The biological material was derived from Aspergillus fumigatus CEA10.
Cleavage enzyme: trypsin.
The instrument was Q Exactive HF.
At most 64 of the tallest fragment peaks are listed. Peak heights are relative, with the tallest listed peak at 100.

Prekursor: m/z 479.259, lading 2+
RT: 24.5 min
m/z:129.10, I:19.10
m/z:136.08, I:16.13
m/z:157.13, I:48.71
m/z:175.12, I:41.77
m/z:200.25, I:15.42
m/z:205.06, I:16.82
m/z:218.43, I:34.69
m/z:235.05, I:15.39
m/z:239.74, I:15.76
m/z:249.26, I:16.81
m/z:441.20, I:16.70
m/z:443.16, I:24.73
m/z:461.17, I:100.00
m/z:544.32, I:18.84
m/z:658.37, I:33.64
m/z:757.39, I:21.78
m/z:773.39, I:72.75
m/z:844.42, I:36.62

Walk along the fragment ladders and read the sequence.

The precursor, m/z 479.259 with charge state 2+, has neutral mass 956.503 Da.

We read the y series from the C-terminus, starting from water plus a proton (19.018):
y1 175.12: +156.10 = R
y 544.32: +369.20 = an unresolved gap
y 658.37: +114.05 = N
y 773.39: +115.02 = D
y 844.42: +71.03 = A
From the last y ion to the whole peptide (MH+): 113.09 = L/I

Putting the steps together: LADN[369.20]R. This is not a full sequence. L = Leu or Ile.

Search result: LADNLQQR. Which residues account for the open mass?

369.20: LQQ, 369.201 by calculation
Peptide mass: 956.504 Da (calculated).

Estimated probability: 99%
Fragment ions: y6 = 773.39, a2 = 157.13, y1 = 175.12, y7 = 844.42, y5 = 658.37, y4 = 544.32